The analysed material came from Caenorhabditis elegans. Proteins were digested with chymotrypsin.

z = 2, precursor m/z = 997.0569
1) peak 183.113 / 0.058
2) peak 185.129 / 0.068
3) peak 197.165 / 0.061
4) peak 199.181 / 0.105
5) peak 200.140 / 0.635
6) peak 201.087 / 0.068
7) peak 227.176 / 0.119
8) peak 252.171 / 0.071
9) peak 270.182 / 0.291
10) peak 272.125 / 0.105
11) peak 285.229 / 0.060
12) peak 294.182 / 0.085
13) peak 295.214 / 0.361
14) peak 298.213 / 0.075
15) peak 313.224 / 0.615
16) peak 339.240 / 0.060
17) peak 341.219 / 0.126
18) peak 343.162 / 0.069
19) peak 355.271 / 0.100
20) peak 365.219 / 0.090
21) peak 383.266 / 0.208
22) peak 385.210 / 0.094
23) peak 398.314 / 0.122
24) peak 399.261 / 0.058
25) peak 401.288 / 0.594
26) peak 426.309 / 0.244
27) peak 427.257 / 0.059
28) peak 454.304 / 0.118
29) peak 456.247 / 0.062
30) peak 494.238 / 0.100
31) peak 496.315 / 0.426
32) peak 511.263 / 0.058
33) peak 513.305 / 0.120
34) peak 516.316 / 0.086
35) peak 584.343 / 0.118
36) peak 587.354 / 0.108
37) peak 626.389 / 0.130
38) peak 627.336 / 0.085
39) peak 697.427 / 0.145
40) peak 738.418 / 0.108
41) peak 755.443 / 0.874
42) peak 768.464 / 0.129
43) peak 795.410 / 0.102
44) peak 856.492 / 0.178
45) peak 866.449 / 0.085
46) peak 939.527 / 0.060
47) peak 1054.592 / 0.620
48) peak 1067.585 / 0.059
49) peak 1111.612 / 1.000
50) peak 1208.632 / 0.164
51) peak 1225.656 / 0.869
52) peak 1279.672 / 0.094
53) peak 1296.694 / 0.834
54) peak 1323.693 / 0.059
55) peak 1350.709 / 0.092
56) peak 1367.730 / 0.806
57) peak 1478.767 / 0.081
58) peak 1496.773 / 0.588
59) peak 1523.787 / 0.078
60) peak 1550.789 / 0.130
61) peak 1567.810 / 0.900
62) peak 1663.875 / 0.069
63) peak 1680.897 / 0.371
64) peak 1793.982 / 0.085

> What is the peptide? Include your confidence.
{"AKIIAEAANGPTTPAADRIL": "secure, 99%"}

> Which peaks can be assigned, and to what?
401.288 = y3 | 516.316 = y4 | 587.354 = y5 | 755.443 = y7 | 856.492 = y8 | 1054.592 = y10 | 1111.612 = y11 | 1225.656 = y12 | 1296.694 = y13 | 1367.730 = y14 | 1496.773 = y15 | 1567.810 = y16 | 1680.897 = y17 | 1793.982 = y18 | 200.140 = b2 | 313.224 = b3 | 426.309 = b4 | 626.389 = b6 | 697.427 = b7 | 768.464 = b8 | 939.527 = b10 | 227.176 = y2-H2O | 738.418 = y7-NH3 | 1208.632 = y12-NH3 | 1279.672 = y13-NH3 | 1350.709 = y14-NH3 | 1478.767 = y15-H2O | 1550.789 = y16-NH3 | 1663.875 = y17-NH3 | 183.113 = b2-NH3 | 295.214 = b3-H2O | 866.449 = b18-NH3++ | 285.229 = a3 | 398.314 = a4 | 185.129 = internal IA | 201.087 = internal AE | 272.125 = internal AEA | 298.213 = internal IIA | 343.162 = internal AEAA | 355.271 = internal KII | 385.210 = internal IAEA | 427.257 = internal IIAE | 511.263 = internal PAADR

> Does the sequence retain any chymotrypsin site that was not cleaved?
Count: 0.

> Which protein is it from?
Glutamate dehydrogenase (gdh-1, Q23621), residues 378 to 397.